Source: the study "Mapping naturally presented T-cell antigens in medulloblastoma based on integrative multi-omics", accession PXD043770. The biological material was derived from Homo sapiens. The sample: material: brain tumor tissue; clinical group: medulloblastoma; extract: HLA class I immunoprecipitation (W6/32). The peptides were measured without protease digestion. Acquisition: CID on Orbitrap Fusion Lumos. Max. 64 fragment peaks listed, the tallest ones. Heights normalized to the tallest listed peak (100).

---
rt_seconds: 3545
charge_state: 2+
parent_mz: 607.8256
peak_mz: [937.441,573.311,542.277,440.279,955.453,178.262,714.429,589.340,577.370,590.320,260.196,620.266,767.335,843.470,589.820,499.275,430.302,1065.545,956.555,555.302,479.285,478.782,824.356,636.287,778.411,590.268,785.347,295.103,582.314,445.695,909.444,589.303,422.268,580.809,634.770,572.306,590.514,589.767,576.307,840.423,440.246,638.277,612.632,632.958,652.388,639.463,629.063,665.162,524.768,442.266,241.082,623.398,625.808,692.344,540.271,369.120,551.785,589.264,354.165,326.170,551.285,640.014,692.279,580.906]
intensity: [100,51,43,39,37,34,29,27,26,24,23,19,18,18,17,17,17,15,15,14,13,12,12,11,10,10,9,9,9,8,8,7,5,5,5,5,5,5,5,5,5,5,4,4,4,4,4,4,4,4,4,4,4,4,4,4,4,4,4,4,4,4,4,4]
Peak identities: 241.082 is b2-18, 260.196 is y2, 354.165 is b3-18, 430.302 is y4, 478.782 is y8^2, 479.285 is y8^2 13C, 542.277 is b9^2, 577.370 is y5, 620.266 is b5-18, 638.277 is b5, 714.429 is y6, 767.335 is b6-18, 785.347 is b6, 824.356 is b7-18, 843.470 is y7, 937.441 is b8-18, 955.453 is b8, 956.555 is y8, 1065.545 is b9-18
Sequences that fit:
1. EEIEHFGIKI - 0.99
Mods: none
Intensity explained: 50%
Bond coverage: 7 of 9
From protein: Septin-4 (SEPTIN4, O43236)
Organism: Homo sapiens